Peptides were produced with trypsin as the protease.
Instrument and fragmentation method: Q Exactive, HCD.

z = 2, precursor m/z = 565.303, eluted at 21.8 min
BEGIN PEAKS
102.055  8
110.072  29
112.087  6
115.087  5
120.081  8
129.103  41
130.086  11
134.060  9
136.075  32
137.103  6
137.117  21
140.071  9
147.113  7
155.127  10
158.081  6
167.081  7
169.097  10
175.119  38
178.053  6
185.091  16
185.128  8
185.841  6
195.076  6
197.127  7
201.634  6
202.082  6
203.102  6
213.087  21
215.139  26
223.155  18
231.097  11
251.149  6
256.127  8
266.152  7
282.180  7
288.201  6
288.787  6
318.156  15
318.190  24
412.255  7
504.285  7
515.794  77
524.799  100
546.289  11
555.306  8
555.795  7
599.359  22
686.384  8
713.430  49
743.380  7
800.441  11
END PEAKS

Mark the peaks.
ion	m/z
y1	155.127
y2	318.190
y5	599.359
y6	686.384
y7	800.441
b2	231.097
y1-18	137.117
b2-18	213.087
a1	102.055
a2	203.102
imm Y	136.075

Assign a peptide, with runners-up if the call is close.
ETVNSPAIYK[Label:13C(6)15N(2)], firm, 99%